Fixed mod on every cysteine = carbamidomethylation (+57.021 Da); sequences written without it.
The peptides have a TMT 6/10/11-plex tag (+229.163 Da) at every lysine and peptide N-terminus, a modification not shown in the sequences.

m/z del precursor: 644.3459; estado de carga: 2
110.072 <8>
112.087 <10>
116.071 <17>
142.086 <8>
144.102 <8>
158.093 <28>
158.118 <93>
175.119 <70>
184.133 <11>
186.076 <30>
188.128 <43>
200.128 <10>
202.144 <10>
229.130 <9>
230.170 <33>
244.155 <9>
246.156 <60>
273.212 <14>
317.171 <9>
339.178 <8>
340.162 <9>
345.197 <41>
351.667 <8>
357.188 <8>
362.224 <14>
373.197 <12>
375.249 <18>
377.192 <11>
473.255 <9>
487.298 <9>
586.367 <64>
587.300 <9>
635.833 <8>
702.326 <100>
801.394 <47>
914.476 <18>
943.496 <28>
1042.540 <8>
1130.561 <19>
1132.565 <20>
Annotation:
- y1+, 175.119
- y2+, 246.156
- y4+, 487.298
- y4++, 244.155
- y5+, 586.367
- y8+, 943.496
- b1+, 345.197
- b2+, 473.255
- b3+, 587.300
- b4+, 702.326
- b5+, 801.394
- b6+, 914.476
- b7+, 1042.540
- y1-NH3+, 158.093
- y2-NH3+, 229.130
- y3-NH3+, 357.188
- prec-NH3++, 635.833
- immonium R-NH3, 112.087
- cleaved tag, 230.170
Candidates, best first: {"DQNDVIQAR": "99%"}
Mods: only the fixed ones | Calculated monoisotopic mass: 1286.6782 Da | Precursor error: -0.7 ppm | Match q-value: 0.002 | Species: Mus musculus | Neutral mass: 1286.677 Da

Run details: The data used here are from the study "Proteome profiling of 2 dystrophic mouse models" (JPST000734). Sampled organism(s): Mus musculus. Conditions of this sample: strain: C57BL/6 background; material: tibialis anterior muscle; health: mixed: healthy and Duchenne muscular dystrophy models; time: 80 weeks of age; multiplexed genotypes: wild type, mdx, mdx52 (3 mice each); fraction: IEF fraction 21. Protein cleavage by trypsin. Acquired on Q Exactive with HCD.